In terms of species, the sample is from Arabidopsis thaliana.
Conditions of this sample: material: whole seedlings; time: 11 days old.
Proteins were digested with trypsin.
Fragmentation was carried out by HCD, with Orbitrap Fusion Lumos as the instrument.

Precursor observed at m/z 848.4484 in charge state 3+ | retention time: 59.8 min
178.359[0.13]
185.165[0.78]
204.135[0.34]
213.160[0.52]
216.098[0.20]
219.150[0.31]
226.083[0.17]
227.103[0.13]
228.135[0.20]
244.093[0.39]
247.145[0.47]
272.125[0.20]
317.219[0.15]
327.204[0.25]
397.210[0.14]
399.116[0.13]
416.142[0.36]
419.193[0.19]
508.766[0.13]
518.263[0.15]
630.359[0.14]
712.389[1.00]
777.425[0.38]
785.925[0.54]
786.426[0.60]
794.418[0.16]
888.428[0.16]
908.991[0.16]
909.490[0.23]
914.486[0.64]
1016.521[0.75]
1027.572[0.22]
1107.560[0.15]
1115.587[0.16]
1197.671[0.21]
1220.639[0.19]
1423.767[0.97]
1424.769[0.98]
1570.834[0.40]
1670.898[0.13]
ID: VLNEGDVFVFPEGLIHFQANIGK, firm
Elemental formula: C119H179N29O33
Calculated monoisotopic mass: 2542.3220 Da
Explained intensity: 83%
Cleavages seen: 12 of 22
Observed mass: 2542.323 Da
Residues the ladder does not order: V1-L2, E4-V7, F8-V9, P11-E12, G13-L14, Q18-N20, G22-K23
Peak identities: 204.14 y2, 317.22 y3, 630.36 y6, 777.43 y7, 914.49 y8, 1027.57 y9, 1197.67 y11, 1423.77 y13, 712.39 y13 2+, 1570.83 y14, 785.93 y14 2+, 908.99 y16 2+, 213.16 b2, 327.20 b3, 185.17 a2, 216.10 internal NE-CO, 219.15 internal VF-CO, 226.08 internal NE-H2O, 227.10 internal PE, 228.14 internal LN, 244.09 internal NE, 247.15 internal VF, 272.13 internal GDV, 397.21 internal PEGL, 416.14 internal NEGD, 419.19 internal GDVF, 786.43 y14 2+ iso1, 909.49 y16 2+ iso1, 1424.77 y13 iso1